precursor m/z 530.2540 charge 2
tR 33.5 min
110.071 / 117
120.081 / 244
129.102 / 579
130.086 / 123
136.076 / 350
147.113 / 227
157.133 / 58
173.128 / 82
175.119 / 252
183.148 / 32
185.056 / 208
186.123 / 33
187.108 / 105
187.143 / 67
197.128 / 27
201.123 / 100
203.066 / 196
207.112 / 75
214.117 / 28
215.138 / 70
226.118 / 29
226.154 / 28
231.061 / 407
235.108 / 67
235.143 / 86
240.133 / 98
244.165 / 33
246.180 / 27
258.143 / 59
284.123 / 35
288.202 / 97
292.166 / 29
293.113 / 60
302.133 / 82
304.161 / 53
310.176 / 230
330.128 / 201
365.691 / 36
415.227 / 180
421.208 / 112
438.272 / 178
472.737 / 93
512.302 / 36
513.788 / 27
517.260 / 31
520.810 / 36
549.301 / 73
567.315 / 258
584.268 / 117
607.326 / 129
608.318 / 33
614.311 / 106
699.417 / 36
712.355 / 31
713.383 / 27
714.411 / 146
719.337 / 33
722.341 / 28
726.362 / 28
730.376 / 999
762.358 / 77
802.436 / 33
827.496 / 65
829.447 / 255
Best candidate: DDVYEKYK, near certain
PTMs: none; Molecular formula: C48H70N10O17; Calculated mass: 1058.4920 Da; Cleavages seen: 7 of 7; Organism: Homo sapiens; Observed mass: 1058.493 Da
Labelled peaks:
mz,ion
730.376,y5
129.102,y1-H2O
231.061,b2
136.076,immonium Y
567.315,y4
829.447,y6
310.176,y2
147.113,y1
330.128,b3
203.066,a2
415.227,y6 2+
438.272,y3
130.086,y1-NH3
584.268,int YEKY
421.208,int YEK
240.133,int EK-H2O
472.737,y7 2+
302.133,a3
549.301,y4-H2O
293.113,int YE
258.143,int EK
365.691,y5 2+
292.166,y2-H2O

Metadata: Derived from Homo sapiens. Fragmentation | HCD.